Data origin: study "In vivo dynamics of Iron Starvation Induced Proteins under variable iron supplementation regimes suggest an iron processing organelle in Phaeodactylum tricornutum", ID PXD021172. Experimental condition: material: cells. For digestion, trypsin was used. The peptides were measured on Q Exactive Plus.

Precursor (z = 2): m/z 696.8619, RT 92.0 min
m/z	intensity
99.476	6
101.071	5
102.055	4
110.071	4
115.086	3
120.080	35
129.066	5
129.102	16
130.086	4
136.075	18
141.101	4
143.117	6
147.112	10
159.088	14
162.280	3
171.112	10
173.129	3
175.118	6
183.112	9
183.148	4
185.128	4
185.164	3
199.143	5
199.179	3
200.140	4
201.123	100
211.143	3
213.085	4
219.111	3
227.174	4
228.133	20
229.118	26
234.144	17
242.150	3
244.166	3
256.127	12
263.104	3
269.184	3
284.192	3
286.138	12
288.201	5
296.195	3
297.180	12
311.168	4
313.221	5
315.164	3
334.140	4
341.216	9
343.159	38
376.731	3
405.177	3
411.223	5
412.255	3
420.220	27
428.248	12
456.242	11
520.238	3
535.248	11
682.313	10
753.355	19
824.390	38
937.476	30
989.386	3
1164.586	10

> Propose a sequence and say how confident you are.
DLGGLLAAFDWSK
Probability: 99%

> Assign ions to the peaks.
[(147.11, "y1"), (234.14, "y2"), (420.22, "y3"), (535.25, "y4"), (682.31, "y5"), (753.36, "y6"), (824.39, "y7"), (937.48, "y8"), (1164.59, "y11"), (229.12, "b2"), (286.14, "b3"), (343.16, "b4"), (456.24, "b5"), (129.10, "y1-H2O"), (130.09, "y1-NH3"), (201.12, "a2"), (315.16, "a4"), (428.25, "a5"), (143.12, "int(LG-CO)"), (171.11, "int(LG)"), (185.13, "int(LA)"), (199.18, "int(LL-CO)"), (219.11, "int(AF)"), (227.17, "int(LL)"), (228.13, "int(LGG)"), (263.10, "int(FD)"), (334.14, "int(AFD)"), (341.22, "int(LGGL)"), (405.18, "int(AAFD)"), (120.08, "imm F"), (159.09, "imm W")]

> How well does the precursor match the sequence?
Since the calculated m/z is 696.8615, the error works out to +0.5 ppm.

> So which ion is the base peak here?
At m/z 201.123: a2, corresponding to the first 2 residues (DL), charge 1+, minus CO.

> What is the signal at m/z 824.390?
It is y7 at m/z 824.390: the last 7 residues (AAFDWSK), charge 1+.